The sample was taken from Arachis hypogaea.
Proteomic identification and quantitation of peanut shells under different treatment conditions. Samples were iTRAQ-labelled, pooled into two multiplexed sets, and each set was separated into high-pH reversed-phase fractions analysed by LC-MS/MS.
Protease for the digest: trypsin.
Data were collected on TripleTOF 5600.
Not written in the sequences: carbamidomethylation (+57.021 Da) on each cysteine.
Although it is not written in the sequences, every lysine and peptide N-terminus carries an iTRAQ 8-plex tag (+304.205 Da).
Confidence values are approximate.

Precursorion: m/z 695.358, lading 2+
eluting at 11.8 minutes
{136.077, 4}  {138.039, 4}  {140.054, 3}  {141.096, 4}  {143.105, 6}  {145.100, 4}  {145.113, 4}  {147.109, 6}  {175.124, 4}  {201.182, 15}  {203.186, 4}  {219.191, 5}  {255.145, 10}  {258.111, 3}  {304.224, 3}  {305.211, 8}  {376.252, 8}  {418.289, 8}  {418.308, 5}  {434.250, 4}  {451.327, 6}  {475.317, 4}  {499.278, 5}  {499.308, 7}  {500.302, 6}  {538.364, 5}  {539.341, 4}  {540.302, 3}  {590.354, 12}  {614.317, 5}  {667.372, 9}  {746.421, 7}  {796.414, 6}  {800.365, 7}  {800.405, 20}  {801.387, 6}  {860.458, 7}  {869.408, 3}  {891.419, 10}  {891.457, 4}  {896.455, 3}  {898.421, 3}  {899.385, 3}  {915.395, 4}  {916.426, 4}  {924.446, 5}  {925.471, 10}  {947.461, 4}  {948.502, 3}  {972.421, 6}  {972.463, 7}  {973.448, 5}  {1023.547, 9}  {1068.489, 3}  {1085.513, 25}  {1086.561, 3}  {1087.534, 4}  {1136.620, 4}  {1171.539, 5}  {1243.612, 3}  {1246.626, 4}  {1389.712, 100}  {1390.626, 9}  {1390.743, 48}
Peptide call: LGN(deam)GEDLNPR
Estimated probability: 85%
Competing matches: other 15%
PTMs: deamidation on N3 | Molecular formula: C51[13C]7H96N17[15N]O21 | Theoretical neutral mass: 1388.7203 Da | Intensity explained: 37% | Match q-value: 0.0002 | Measured neutral mass: 1388.701 Da | Stretches of unproven order: G4-E5, L7-R10
Matched peaks:
255.145,y(2)-NH3+
305.211,cleaved tag
418.289,b(1)+
475.317,b(2)+
499.308,y(4)+
590.354,b(3)+
614.317,y(5)+
800.405,y(7)+
891.419,b(6)+
915.395,y(8)+
972.421,y(9)+
1389.712,precursor+